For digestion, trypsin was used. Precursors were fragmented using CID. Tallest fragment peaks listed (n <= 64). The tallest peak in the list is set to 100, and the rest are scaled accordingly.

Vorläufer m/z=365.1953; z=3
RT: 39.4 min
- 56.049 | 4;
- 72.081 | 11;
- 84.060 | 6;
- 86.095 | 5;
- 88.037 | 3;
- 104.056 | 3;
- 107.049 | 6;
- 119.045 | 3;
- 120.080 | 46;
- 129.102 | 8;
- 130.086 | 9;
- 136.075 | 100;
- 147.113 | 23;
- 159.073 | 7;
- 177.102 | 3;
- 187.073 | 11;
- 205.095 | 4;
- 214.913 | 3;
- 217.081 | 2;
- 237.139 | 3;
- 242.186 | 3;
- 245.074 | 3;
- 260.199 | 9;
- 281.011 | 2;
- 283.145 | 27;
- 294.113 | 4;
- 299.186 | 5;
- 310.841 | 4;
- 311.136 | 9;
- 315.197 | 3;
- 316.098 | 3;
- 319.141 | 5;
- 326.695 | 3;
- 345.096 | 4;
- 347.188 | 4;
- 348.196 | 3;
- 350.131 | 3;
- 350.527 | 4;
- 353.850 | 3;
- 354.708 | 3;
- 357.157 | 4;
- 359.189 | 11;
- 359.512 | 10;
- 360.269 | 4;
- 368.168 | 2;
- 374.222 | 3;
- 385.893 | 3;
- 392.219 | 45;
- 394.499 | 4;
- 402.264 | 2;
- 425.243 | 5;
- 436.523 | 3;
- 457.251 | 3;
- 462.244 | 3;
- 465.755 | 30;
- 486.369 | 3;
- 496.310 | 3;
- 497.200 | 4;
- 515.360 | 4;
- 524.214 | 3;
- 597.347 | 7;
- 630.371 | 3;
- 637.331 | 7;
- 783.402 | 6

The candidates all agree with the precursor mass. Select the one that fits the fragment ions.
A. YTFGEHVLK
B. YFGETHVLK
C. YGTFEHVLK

B: YFGETHVLK. Per candidate, the matched b and y ions number 3 for A, 7 for B and 3 for C.

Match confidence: 85%
Annotation:
- 72.081: immonium V
- 86.095: immonium L/I
- 120.080: immonium F
- 129.102: y1-H2O
- 130.086: y1-NH3
- 136.075: immonium Y
- 147.113: y1
- 177.102: FG-CO internal
- 205.095: FG internal
- 242.186: y2-H2O
- 260.199: y2
- 283.145: a2
- 299.186: y5^2
- 311.136: b2
- 354.708: y6-H2O^2
- 359.189: parent-H2O^3
- 359.512: parent-NH3^3
- 392.219: y7^2
- 457.251: y8-NH3^2
- 465.755: y8^2
- 497.200: b4